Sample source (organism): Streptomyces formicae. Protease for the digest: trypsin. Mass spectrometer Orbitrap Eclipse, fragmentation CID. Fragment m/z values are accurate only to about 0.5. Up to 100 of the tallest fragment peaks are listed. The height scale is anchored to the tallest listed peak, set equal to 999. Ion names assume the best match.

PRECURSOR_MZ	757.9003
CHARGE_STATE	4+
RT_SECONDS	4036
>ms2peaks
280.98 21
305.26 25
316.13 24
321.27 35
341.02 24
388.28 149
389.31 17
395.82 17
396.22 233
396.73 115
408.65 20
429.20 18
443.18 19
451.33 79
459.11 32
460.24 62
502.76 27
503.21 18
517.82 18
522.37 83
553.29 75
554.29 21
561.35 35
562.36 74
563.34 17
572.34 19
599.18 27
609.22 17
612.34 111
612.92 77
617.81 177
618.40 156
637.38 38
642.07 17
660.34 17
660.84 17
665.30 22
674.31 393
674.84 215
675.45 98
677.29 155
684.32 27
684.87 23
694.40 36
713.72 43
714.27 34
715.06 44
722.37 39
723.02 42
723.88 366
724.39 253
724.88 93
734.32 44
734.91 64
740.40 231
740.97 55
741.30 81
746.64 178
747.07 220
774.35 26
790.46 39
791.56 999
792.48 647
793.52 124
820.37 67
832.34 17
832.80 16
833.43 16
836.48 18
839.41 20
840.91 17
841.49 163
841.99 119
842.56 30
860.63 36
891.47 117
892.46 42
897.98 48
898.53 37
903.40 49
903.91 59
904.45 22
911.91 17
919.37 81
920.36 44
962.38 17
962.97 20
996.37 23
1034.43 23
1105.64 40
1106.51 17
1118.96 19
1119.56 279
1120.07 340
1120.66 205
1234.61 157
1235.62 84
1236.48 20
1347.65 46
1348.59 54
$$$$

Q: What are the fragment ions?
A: 451.33: y1 | 522.37: y2 | 637.38: y3 | 694.40: y4 | 791.56: y5 | 396.22: y5^2+ | 612.34: y6^2+ | 841.49: y10^2+ | 897.98: y11^2+ | 820.37: b5 | 919.37: b6 | 1034.43: b7 | 1234.61: b9 | 617.81: b9^2+ | 1347.65: b10 | 674.31: b10^2+ | 723.88: b11^2+ | 903.40: b14^2+ | 1120.07: b15^2+ | 891.47: a6 | 677.29: y4-17 or y7^2+ | 792.48: y5 iso1 | 920.36: b6 iso1 | 1235.62: b9 iso1

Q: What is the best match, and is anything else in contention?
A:
  (tmtpro)-EDDGVVDAEIVDDEK(tmtpro)PGDAK(tmtpro) | 99%

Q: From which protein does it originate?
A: Chaperone protein DnaK (dnaK, A0A291QBS4), residues 601 to 620.

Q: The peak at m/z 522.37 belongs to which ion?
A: The peak at m/z 522.37 is y2: the last 2 residues (AK), charge 1+.

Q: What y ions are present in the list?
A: y1, y2, y3, y4, y5, y6, y10 and y11.

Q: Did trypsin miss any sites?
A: It has none.